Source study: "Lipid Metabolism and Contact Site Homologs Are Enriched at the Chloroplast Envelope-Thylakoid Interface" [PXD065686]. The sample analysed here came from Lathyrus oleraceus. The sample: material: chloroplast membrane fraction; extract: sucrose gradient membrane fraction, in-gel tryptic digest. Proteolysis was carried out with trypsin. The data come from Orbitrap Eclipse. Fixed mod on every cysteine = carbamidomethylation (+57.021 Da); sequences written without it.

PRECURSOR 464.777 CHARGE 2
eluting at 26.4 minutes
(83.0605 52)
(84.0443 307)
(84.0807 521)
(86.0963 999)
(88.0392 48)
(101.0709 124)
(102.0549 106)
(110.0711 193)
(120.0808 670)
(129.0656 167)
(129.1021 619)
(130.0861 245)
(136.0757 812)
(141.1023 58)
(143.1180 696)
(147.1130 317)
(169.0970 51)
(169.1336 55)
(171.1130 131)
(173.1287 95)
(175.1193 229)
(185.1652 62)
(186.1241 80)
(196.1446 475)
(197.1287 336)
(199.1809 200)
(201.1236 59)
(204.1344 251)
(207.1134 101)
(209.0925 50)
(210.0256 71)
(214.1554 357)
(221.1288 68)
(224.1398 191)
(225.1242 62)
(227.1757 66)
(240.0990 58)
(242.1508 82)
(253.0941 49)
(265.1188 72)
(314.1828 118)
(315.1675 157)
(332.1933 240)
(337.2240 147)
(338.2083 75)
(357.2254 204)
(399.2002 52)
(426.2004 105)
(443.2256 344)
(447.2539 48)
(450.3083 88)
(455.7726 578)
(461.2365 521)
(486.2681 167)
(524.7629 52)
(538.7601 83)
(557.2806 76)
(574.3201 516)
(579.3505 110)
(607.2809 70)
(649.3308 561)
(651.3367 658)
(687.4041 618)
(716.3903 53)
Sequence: QILIEQGK, probability 0.99
PTMs: none
Calculated monoisotopic mass: 927.5389 Da
Cleavages seen: 6 of 7
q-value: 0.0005
Protein match: serine--tRNA ligase (KIW84_051679, A0A9D4WMQ7)
Residues: 152-159
Observed mass: 927.539 Da
Stretches of unproven order: Q1-I2
Fragment assignments:
(83.0605 52) [?]
(84.0443 307) [immonium E-H2O]
(84.0807 521) [immonium K-NH3]
(86.0963 999) [immonium L/I]
(88.0392 48) [?]
(101.0709 124) [a1+]
(102.0549 106) [immonium E]
(110.0711 193) [?]
(120.0808 670) [?]
(129.0656 167) [?]
(129.1021 619) [y1-H2O+]
(130.0861 245) [y1-NH3+]
(136.0757 812) [?]
(141.1023 58) [?]
(143.1180 696) [?]
(147.1130 317) [y1+]
(169.0970 51) [?]
(169.1336 55) [?]
(171.1130 131) [?]
(173.1287 95) [?]
(175.1193 229) [?]
(185.1652 62) [?]
(186.1241 80) [y2-H2O+]
(196.1446 475) [?]
(197.1287 336) [?]
(199.1809 200) [internal IL-CO]
(201.1236 59) [?]
(204.1344 251) [y2+]
(207.1134 101) [?]
(209.0925 50) [?]
(210.0256 71) [?]
(214.1554 357) [a2+]
(221.1288 68) [?]
(224.1398 191) [b2-H2O+]
(225.1242 62) [b2-NH3+]
(227.1757 66) [internal IL]
(240.0990 58) [?]
(242.1508 82) [b2+]
(253.0941 49) [?]
(265.1188 72) [?]
(314.1828 118) [y3-H2O+]
(315.1675 157) [y3-NH3+]
(332.1933 240) [y3+]
(337.2240 147) [b3-H2O+]
(338.2083 75) [b3-NH3+]
(357.2254 204) [?]
(399.2002 52) [?]
(426.2004 105) [?]
(443.2256 344) [y4-H2O+]
(447.2539 48) [?]
(450.3083 88) [b4-H2O+]
(455.7726 578) [prec-H2O++]
(461.2365 521) [y4+]
(486.2681 167) [?]
(524.7629 52) [?]
(538.7601 83) [?]
(557.2806 76) [?]
(574.3201 516) [y5+]
(579.3505 110) [b5-H2O+]
(607.2809 70) [?]
(649.3308 561) [?]
(651.3367 658) [?]
(687.4041 618) [y6+]
(716.3903 53) [?]